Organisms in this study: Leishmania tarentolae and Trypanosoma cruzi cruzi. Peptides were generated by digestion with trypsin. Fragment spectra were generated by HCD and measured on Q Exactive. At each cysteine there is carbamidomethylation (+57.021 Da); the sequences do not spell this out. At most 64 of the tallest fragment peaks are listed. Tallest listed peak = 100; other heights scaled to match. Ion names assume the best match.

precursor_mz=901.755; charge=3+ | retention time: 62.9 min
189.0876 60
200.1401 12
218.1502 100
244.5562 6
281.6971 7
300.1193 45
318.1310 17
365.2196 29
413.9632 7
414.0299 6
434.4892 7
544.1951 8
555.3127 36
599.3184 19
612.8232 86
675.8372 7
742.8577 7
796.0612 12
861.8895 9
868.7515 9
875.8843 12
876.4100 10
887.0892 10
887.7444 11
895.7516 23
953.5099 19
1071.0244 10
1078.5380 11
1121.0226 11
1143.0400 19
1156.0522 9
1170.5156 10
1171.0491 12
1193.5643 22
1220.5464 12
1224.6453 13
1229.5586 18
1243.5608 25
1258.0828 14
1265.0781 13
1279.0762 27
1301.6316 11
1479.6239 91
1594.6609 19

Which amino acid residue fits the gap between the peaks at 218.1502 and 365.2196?
Subtraction gives 147.0694, which matches the residue mass of phenylalanine (F) (147.0684).

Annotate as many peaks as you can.
y2 +AK 218.1502, y3 +F 365.2196, y5 +SF 599.3184, y8 +PKE 953.5099, y9^2 +R 555.3127, y10 +D 1224.6453, y10^2 612.8232, y19^2 1071.0244, y21^2 +GS 1143.0400, y22^2 +T 1193.5643, y23^2 +E 1258.0828, b2 +TS 189.0876, b3 +E 318.1310, b12 1220.5464, b15 +SGD 1479.6239, b16 +D 1594.6609, b17^2 +R 875.8843, b23^2 1243.5608, b24^2 +A 1279.0762, y2-H2O 200.1401, y15-NH3^2 876.4100, b3-H2O 300.1193, prec-H2O^3 895.7516

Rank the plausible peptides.
TSETGSSGVERESGDDRPKESFFAK (99%)

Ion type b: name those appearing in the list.
b2, b3, b12, b15, b16, b17, b23 and b24.